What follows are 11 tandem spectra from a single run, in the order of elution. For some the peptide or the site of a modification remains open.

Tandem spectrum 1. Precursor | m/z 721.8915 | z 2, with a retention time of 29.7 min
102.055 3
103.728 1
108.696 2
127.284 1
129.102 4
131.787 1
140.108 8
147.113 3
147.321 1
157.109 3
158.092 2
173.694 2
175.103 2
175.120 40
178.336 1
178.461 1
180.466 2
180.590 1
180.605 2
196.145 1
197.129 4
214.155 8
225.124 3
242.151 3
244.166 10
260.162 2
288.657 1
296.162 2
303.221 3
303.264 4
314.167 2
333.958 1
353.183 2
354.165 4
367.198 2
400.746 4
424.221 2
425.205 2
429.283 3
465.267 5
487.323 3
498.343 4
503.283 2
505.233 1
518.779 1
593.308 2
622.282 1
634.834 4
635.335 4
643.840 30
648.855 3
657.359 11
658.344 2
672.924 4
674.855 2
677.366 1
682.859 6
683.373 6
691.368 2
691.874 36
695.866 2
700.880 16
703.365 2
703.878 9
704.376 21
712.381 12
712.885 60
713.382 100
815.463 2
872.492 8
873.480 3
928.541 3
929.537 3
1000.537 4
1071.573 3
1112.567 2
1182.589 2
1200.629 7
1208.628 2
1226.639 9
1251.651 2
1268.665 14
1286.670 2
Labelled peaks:
y1 +K: 147.113
y2 +P: 244.166
y4 +GK: 429.283
y7 +SK[+56.0262]D: 815.463
y8 +G: 872.492
y9 +Q: 1000.537
y10 +A: 1071.573
y11 +E: 1200.629
y12^2 +I: 657.359
b2 +QI: 242.151
y1-H2O: 129.102
b2-NH3: 225.124
b3-H2O: 353.183
b3-NH3: 354.165
b4-H2O: 424.221
b4-NH3: 425.205
a2: 214.155
precursor-H2O^2: 712.381
imm(E): 102.055
precursor-H2O^2 M+1: 712.885
precursor-H2O^2 M+2: 713.382
Putative peptide: QIEAQGSK[+56.0262]DGKPK selected as M+1 [75%]

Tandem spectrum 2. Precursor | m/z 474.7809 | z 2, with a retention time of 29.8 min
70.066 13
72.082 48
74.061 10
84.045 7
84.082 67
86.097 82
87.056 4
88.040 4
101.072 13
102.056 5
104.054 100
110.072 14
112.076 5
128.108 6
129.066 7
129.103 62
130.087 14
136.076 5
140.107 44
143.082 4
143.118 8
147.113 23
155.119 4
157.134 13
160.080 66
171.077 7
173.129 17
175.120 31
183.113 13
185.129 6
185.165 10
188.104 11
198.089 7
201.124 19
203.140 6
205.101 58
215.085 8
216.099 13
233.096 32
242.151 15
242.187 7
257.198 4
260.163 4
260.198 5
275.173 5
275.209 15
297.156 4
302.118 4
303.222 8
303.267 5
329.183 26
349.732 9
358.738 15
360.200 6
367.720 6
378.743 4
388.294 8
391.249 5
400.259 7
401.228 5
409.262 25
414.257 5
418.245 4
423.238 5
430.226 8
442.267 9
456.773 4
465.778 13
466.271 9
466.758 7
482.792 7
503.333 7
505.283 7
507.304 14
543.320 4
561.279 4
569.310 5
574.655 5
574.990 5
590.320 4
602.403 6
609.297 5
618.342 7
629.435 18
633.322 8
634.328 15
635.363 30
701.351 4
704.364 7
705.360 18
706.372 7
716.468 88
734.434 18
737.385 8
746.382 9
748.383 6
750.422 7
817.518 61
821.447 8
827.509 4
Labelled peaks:
y1 +K: 147.113
y2 +K: 275.209
y3 +I: 388.294
y5 +GK[+56.0262]: 629.435
y6 +S: 716.468
y6^2: 358.738
y7 +T: 817.518
y7^2: 409.262
b2 +MT: 233.096
y1-H2O: 129.103
y1-NH3: 130.087
y2-H2O: 257.198
y6-H2O^2: 349.732
y7-H2O^2: 400.259
b2-H2O: 215.085
b3-H2O: 302.118
a2: 205.101
precursor-H2O^2: 465.778
precursor-NH3^2: 466.271
int(SGK[+56.0262]): 329.183
int(SGK[+56.0262]I): 442.267
imm(T): 74.061
imm(K-NH3): 84.082
imm(L/I): 86.097
imm(M): 104.054
Putative peptide: MTSGK[+56.0262]IKK [90%]
Molecular formula: C41H77N11O12S
Error: -0.1 ppm

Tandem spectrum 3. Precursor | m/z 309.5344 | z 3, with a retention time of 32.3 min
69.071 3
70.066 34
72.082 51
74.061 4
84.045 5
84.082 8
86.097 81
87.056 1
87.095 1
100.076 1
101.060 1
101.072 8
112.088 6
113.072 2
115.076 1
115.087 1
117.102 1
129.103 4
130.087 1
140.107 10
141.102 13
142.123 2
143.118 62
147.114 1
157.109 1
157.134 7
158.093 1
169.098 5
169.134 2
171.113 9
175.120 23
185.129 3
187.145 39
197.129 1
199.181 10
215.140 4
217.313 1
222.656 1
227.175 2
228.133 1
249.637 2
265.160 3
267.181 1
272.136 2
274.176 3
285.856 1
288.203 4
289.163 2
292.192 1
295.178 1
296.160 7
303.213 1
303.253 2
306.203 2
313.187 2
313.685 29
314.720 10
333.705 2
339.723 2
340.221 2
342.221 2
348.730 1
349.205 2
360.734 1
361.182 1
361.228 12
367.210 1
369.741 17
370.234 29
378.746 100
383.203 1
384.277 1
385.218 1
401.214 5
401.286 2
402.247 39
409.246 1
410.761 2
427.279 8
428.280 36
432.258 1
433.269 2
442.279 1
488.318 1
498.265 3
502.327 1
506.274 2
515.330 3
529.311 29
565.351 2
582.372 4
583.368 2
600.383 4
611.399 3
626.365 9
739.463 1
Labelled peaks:
y1 +R: 175.120
y3^2 +LR: 222.656
y4^2 +K[+56.0262]: 314.720
y5^2 +Q: 378.746
y6^2 +V: 428.280
y6^3: 285.856
b2 +AV: 171.113
y1-H2O: 157.109
y1-NH3: 158.093
y3-NH3: 427.279
y4-NH3: 611.399
y4-NH3^2: 306.203
y5-NH3: 739.463
y5-NH3^2: 370.234
a2: 143.118
int(VQ): 228.133
int(QK[+56.0262]): 313.187
int(QK[+56.0262]LR): 582.372
imm(V): 72.082
imm(Q-NH3): 84.045
imm(L/I): 86.097
imm(Q): 101.072
imm(R-NH3): 112.088
Putative peptide: AVQK[+56.0262]LRR [90%]
Molecular formula: C40H75N15O10
Error: -0.8 ppm

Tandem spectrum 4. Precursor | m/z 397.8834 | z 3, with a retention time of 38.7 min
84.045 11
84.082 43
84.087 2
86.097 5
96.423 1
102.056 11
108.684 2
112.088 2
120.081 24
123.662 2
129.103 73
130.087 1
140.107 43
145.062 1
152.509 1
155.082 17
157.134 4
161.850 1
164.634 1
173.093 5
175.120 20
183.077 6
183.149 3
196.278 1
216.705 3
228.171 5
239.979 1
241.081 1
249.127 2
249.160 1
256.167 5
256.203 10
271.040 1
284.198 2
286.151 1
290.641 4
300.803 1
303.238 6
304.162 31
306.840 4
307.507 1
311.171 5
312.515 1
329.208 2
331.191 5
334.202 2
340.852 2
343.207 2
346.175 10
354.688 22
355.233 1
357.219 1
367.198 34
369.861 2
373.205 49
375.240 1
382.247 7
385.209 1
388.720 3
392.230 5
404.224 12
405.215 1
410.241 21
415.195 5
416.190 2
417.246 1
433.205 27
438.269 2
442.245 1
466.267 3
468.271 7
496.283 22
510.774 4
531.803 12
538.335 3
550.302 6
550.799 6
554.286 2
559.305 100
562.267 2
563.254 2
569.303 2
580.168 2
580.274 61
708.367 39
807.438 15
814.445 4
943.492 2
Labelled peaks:
y1 +R: 175.120
y2 +E: 304.162
y3 +E: 433.205
y4 +F: 580.274
y4^2: 290.641
y5 +K: 708.367
y5^2: 354.688
y6 +V: 807.438
y6^2: 404.224
y7^2 +K[+56.0262]: 496.283
y7^3: 331.191
y8^2 +A: 531.803
b3 +EAK[+56.0262]: 385.209
y2-H2O: 286.151
y3-H2O: 415.195
y4-H2O: 562.267
y5-NH3^2: 346.175
b2-H2O: 183.077
b3-H2O: 367.198
b4-H2O: 466.267
a1: 102.056
a2: 173.093
int(VK): 228.171
int(AK[+56.0262]): 256.167
int(K[+56.0262]V-CO): 256.203
int(K[+56.0262]V): 284.198
int(AK[+56.0262]V): 355.233
int(VKF): 375.240
int(KFE): 405.215
imm(E-H2O): 84.045
imm(K-NH3): 84.082
imm(R-NH3): 112.088
imm(F): 120.081
Putative peptide: EAK[+56.0262]VKFEER [90%]
Molecular formula: C53H86N14O17
Error: -1.0 ppm

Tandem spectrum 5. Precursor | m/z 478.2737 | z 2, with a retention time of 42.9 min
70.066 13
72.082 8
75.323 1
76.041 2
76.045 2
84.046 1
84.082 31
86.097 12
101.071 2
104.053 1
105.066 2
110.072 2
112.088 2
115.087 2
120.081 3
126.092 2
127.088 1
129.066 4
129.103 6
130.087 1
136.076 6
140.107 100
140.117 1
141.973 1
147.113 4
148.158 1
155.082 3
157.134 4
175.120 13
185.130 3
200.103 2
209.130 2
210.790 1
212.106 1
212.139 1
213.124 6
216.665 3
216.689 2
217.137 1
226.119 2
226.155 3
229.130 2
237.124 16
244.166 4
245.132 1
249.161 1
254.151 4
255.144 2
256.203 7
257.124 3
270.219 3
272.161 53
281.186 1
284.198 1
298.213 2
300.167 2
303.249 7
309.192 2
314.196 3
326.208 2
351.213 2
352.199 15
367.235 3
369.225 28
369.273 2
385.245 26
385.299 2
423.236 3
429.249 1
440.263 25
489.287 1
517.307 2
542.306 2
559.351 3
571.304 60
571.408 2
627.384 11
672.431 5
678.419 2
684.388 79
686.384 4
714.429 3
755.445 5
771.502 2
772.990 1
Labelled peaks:
y1 +R: 175.120
y3 +PP: 369.225
y4 +A: 440.263
y5 +M: 571.304
b2 +SK[+56.0262]: 272.161
b3 +L: 385.245
y2-NH3: 255.144
y3-H2O: 351.213
y3-NH3: 352.199
y4-NH3: 423.236
b2-H2O: 254.151
b3-H2O: 367.235
a2: 244.166
int(LM-CO): 217.137
int(LM): 245.132
int(K[+56.0262]L-CO): 270.219
int(K[+56.0262]L): 298.213
imm(P): 70.066
imm(L/I): 86.097
imm(M): 104.053
imm(R-NH3): 112.088
Putative peptide: SK[+56.0262]LMAPPR [90%]
Molecular formula: C42H74N12O11S
Error: +0.8 ppm

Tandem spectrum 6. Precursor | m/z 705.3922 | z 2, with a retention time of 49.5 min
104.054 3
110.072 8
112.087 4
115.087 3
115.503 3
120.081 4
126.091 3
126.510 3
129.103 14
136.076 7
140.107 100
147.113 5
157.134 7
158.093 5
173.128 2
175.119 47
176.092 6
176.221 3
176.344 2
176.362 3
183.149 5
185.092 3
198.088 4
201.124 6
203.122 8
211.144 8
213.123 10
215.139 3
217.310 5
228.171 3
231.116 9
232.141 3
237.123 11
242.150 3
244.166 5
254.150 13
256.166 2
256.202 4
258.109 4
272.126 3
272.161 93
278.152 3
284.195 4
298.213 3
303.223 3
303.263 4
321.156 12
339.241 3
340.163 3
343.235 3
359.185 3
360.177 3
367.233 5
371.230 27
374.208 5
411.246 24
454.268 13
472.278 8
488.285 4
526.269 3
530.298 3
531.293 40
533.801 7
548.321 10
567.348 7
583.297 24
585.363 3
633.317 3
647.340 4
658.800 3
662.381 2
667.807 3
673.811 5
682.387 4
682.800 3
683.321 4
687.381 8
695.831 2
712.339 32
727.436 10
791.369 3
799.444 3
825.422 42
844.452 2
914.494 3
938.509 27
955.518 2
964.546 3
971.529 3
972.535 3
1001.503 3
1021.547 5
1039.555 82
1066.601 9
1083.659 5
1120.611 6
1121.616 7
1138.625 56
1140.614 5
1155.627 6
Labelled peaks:
y1 +R: 175.119
y3 +HV: 411.246
y4 +D: 526.269
y5 +G: 583.297
y6 +E: 712.339
y7 +L: 825.422
y8 +L: 938.509
y9 +T: 1039.555
y10 +V: 1138.625
b2 +SK[+56.0262]: 272.161
b3 +V: 371.230
b4 +T: 472.278
b5 +L: 585.363
y1-NH3: 158.093
y9-H2O: 1021.547
y10-H2O: 1120.611
b2-H2O: 254.150
b4-H2O: 454.268
b5-H2O: 567.348
a2: 244.166
a3: 343.235
int(VT-CO): 173.128
int(VT): 201.124
int(TL): 215.139
imm(H): 110.072
imm(R-NH3): 112.087
y10-H2O M+1: 1121.616
Putative peptide: SK[+56.0262]VTLLEGDHVR [90%]
Molecular formula: C61H104N18O20
Error: +1.7 ppm

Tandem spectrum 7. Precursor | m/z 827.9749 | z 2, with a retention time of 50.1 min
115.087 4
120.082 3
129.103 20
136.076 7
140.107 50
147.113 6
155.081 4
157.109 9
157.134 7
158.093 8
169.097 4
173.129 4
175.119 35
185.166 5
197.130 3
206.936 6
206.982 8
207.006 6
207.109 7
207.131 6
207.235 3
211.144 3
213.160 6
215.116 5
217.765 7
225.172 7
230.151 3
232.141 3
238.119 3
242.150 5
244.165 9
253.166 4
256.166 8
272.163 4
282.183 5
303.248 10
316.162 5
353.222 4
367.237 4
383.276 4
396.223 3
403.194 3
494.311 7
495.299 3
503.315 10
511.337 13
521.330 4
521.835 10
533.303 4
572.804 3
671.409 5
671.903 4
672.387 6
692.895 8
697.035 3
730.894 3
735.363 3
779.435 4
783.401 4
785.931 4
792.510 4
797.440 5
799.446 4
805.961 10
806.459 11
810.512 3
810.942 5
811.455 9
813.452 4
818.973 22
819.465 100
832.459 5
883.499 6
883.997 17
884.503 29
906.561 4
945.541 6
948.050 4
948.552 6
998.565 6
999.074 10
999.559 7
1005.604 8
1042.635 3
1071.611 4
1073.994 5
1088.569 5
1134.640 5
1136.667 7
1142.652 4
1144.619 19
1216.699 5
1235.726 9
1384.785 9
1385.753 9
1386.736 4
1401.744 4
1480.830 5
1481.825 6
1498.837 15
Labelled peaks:
y1 +R: 175.119
y2 +G: 232.141
y10: 1144.619
y10^2: 572.804
y12 +LQ: 1385.753
y13 +L: 1498.837
b3 +RLL: 383.276
b4 +Q: 511.337
b6 +PK[+56.0262]: 792.510
b7 +N: 906.561
b8 +V: 1005.604
b8^2: 503.315
b9 +M: 1136.667
b10 +V: 1235.726
b13 +STG: 1480.830
y1-H2O: 157.109
y1-NH3: 158.093
y2-NH3: 215.116
y3-NH3: 316.162
y4-NH3: 403.194
y13-NH3: 1481.825
b2-NH3: 253.166
b4-NH3: 494.311
precursor-H2O^2: 818.973
precursor-NH3^2: 819.465
int(PK[+56.0262]N): 396.223
Putative peptide: RLLQPK[+56.0262]NVMVSTGR [90%]
Molecular formula: C71H127N23O20S
Error: +0.2 ppm

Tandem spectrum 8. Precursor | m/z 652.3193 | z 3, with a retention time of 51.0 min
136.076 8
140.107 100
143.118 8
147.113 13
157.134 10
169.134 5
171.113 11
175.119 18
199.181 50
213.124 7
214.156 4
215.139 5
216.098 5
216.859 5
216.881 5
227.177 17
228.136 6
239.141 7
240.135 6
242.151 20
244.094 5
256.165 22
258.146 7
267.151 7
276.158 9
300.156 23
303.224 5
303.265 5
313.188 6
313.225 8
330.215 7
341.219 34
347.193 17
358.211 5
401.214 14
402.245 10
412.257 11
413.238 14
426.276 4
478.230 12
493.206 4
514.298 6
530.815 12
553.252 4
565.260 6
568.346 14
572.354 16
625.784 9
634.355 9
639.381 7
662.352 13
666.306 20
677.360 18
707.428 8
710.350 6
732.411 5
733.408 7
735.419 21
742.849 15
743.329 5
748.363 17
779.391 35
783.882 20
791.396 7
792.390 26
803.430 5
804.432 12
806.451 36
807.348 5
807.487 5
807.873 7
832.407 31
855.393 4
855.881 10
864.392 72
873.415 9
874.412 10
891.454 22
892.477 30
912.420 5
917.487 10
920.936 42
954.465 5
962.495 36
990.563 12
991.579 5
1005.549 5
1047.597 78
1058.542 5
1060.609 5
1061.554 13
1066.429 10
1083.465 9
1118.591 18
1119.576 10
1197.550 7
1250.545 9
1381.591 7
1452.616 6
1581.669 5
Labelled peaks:
y1 +K: 147.113
y2 +E: 276.158
y3 +A: 347.193
y4 +M: 478.230
y5 +K[+56.0262]: 662.352
y6 +E: 791.396
y7 +Y: 954.465
y9 +DQ: 1197.550
y11^2 +MR: 742.849
y13^2 +NE: 864.392
y14^2 +L: 920.936
b2 +IL: 227.177
b3 +N: 341.219
y2-H2O: 258.146
y13-NH3^2: 855.881
y14-NH3^2: 912.420
a2: 199.181
a3: 313.225
imm(Y): 136.076
Putative peptide: ILNEMRDQYEK[+56.0262]MAEK selected as M+1 [90%]
Molecular formula: C83H136N22O28S2

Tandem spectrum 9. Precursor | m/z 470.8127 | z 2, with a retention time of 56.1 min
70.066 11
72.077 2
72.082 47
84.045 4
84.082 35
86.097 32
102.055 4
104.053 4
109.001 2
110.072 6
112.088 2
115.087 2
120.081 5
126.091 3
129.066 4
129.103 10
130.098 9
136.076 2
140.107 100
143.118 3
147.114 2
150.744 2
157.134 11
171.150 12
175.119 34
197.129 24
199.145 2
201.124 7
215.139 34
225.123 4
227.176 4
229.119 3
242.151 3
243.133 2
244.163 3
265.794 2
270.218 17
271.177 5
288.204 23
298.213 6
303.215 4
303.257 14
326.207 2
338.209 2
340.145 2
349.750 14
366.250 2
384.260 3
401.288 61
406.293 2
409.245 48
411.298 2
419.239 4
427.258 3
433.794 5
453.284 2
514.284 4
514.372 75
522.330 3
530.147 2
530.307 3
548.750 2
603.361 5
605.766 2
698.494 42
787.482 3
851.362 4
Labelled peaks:
y1 +R: 175.119
y2 +L: 288.204
y3 +L: 401.288
y4 +I: 514.372
y5 +K[+56.0262]: 698.494
y5^2: 349.750
y6^2 +I: 406.293
b2 +EI: 243.133
b3 +K[+56.0262]: 427.258
y2-NH3: 271.177
y3-NH3: 384.260
b2-H2O: 225.123
b3-H2O: 409.245
b4-H2O: 522.330
a1: 102.055
a2: 215.139
int(IL): 227.176
int(IK[+56.0262]-CO): 270.218
int(IK[+56.0262]): 298.213
int(IK[+56.0262]I): 411.298
imm(E-H2O): 84.045
imm(L/I): 86.097
imm(R-NH3): 112.088
Putative peptide: EIK[+56.0262]ILLR [90%]
Molecular formula: C44H81N11O11
Error: -0.9 ppm

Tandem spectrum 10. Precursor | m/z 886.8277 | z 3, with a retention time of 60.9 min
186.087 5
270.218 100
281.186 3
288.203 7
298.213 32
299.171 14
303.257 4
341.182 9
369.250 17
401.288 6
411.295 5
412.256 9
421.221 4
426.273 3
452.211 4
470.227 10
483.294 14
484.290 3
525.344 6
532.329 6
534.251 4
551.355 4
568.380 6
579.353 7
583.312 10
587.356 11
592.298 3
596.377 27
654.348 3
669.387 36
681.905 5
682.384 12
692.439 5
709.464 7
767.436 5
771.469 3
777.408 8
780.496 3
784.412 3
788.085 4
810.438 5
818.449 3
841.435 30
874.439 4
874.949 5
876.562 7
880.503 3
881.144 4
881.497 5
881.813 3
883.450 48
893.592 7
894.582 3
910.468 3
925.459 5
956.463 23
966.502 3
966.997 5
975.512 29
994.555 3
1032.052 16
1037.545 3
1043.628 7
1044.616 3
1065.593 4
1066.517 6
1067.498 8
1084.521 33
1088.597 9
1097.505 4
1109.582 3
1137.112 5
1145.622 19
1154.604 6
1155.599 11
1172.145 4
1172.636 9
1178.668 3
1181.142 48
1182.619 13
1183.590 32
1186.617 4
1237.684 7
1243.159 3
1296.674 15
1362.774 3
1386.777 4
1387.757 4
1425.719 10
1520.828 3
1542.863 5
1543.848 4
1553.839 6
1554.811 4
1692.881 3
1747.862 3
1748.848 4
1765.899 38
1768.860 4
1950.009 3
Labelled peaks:
y2 +IR: 288.203
y3 +I: 401.288
y4 +M: 532.329
y5 +H: 669.387
y6 +D: 784.412
y7 +G: 841.435
y7^2: 421.221
y8 +D: 956.463
y9 +Q: 1084.521
y10 +V: 1183.590
y10^2: 592.298
y11 +I: 1296.674
y12 +E: 1425.719
y13^2 +K: 777.408
y15 +PD: 1765.899
y15^2: 883.450
y16 +K[+56.0262]: 1950.009
y16^2: 975.512
y17^2 +L: 1032.052
y18^2 +L: 1088.597
y19^2 +N: 1145.622
y20^2 +A: 1181.142
y21^2 +I: 1237.684
b2 +K[+56.0262]I: 298.213
b3 +A: 369.250
b4 +N: 483.294
b5 +L: 596.377
b6 +L: 709.464
b11^2: 681.905
y8-NH3^2: 470.227
y9-H2O: 1066.517
y9-NH3: 1067.498
y9-NH3^2: 534.251
y15-H2O^2: 874.439
y16-H2O^2: 966.502
y16-NH3^2: 966.997
y19-NH3^2: 1137.112
b2-NH3: 281.186
b5-NH3: 579.353
b6-NH3: 692.439
b7-NH3: 876.562
a2: 270.218
a5: 568.380
precursor-NH3^3: 881.144
int(AN): 186.087
int(IAN): 299.171
int(PDK): 341.182
int(LLK[+56.0262]): 411.295
int(IANL): 412.256
int(NLLK[+56.0262]): 525.344
int(PDKEI): 583.312
Putative peptide: K[+56.0262]IANLLK[+56.0262]PDKEIVQDGDHMIIR [90%]
Molecular formula: C118H200N32O35S
Error: +1.4 ppm

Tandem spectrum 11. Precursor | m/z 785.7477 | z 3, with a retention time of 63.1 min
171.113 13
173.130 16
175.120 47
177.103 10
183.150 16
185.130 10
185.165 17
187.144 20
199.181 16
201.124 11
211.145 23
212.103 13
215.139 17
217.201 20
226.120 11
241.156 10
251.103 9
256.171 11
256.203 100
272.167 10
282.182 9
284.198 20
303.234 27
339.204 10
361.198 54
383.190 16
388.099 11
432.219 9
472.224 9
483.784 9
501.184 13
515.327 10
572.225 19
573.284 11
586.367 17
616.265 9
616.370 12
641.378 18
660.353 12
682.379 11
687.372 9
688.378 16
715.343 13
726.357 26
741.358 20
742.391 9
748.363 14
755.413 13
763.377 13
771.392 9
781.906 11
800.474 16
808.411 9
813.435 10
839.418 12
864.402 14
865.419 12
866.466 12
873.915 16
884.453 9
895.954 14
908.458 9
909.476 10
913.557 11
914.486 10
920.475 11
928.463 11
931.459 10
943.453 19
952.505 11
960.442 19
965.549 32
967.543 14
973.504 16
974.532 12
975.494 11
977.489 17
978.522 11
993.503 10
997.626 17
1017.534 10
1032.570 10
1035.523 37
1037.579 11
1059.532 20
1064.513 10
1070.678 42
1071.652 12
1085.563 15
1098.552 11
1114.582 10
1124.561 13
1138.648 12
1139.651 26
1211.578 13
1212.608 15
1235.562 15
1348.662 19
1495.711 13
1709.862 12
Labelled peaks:
y1 +R: 175.120
y2 +W: 361.198
y4 +PD: 573.284
y6 +YQ: 864.402
y7 +L: 977.489
y8 +F: 1124.561
y9 +S: 1211.578
y10 +H: 1348.662
y11 +F: 1495.711
y11^2: 748.363
y13^2 +HN: 873.915
y16^2 +PLL: 1035.523
b2 +K[+56.0262]V: 284.198
a2: 256.203
Putative peptide: K[+56.0262]VPLLHNFHSFLYQPDWR selected as M+2 [75%]

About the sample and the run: The sample derives from Homo sapiens. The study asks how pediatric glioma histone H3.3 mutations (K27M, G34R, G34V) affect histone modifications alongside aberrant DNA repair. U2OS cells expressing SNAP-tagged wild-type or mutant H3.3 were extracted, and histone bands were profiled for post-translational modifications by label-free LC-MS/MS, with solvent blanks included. The sample: strain: U2OS; material: cells (histone gel bands from total extract). Protein cleavage by trypsin. Data were collected with HCD fragmentation on Q Exactive HF.